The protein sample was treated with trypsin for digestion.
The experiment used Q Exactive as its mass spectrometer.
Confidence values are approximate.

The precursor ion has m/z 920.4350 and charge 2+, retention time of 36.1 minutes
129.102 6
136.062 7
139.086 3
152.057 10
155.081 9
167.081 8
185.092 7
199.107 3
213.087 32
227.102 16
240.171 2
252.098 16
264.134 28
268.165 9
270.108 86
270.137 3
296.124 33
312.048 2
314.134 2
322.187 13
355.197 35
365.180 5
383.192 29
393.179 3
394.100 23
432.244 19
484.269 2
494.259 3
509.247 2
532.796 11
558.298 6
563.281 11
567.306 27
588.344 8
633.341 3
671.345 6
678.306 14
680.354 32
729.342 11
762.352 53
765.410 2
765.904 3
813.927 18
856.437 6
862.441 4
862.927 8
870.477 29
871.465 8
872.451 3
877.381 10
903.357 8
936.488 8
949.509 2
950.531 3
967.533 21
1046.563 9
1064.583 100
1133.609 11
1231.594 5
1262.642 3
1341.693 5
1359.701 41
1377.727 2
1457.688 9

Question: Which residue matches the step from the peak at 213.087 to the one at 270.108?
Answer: It works out to 57.021, which fits glycine (G) (residue mass 57.021).

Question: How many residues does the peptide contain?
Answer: The peptide has 17 residues.

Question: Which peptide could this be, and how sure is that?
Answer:
  DPGLPES[Phospho]PPPGQRPSTK - 99%

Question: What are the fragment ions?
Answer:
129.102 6 y1-H2O
136.062 7 ?
139.086 3 ?
152.057 10 ?
155.081 9 int. PG
167.081 8 ?
185.092 7 a2
199.107 3 int. PE-CO
213.087 32 b2
227.102 16 int. PE
240.171 2 ?
252.098 16 b3-H2O
264.134 28 ?
268.165 9 int. PGL
270.108 86 b3
270.137 3 ?
296.124 33 ?
312.048 2 ?
314.134 2 ?
322.187 13 ?
355.197 35 a4
365.180 5 b4-H2O
383.192 29 b4
393.179 3 ?
394.100 23 int. PES[Phospho]
432.244 19 y4
484.269 2 y9++
494.259 3 int. PGLPE
509.247 2 ?
532.796 11 y10++
558.298 6 ?
563.281 11 ?
567.306 27 y11-H3PO4++
588.344 8 y5
633.341 3 int. PPPGQR
671.345 6 ?
678.306 14 b7-H3PO4
680.354 32 y13-H3PO4++
729.342 11 y13++
762.352 53 ?
765.410 2 y15-H3PO4++
765.904 3 ?
813.927 18 y16-H3PO4++
856.437 6 ?
862.441 4 ?
862.927 8 y16++
870.477 29 y8
871.465 8 ?
872.451 3 ?
877.381 10 ?
903.357 8 ?
936.488 8 ?
949.509 2 ?
950.531 3 ?
967.533 21 y9
1046.563 9 y10-H2O
1064.583 100 y10
1133.609 11 y11-H3PO4
1231.594 5 ?
1262.642 3 y12-H3PO4
1341.693 5 ?
1359.701 41 y13-H3PO4
1377.727 2 ?
1457.688 9 y13